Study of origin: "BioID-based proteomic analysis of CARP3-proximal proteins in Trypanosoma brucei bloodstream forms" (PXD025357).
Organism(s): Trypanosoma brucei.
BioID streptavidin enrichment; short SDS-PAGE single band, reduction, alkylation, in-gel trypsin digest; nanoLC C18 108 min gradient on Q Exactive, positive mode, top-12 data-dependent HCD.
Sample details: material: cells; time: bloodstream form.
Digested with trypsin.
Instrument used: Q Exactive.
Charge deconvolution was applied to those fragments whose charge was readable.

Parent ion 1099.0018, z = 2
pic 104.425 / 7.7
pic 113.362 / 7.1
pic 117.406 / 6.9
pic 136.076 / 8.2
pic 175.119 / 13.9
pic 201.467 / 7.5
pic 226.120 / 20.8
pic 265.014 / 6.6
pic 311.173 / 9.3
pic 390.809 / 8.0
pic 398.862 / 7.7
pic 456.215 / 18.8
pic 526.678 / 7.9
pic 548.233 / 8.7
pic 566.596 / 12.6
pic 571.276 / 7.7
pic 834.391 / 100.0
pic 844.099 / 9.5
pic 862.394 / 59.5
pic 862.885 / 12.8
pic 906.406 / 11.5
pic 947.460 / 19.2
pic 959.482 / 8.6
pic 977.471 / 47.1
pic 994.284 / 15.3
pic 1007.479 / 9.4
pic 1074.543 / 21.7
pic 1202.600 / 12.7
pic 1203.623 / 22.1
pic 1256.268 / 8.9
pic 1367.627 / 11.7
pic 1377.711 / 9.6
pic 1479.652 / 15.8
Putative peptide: ADVTSPFGSC(cam)EVISGEDEGLK
Conf.: highly likely, 90%
PTMs: carbamidomethylation on C10
Chemical formula: C92H145N23O37S
Calculated monoisotopic mass: 2195.9892 Da
Backbone bonds with an ion: 5 of 20
From protein: Amino acid transporter 10, putative (Tb04.3I12.30, Q583G7)
Protein positions: 34-54
Observed mass: 2195.989 Da
Order taken from the database: A1-P6, G8-S9, C10-V12, S14-K21
Assigned peaks: 834.391 y8, 862.394 b9, 947.460 y9, 456.215 b5-H2O, 1479.652 y14, 571.276 b6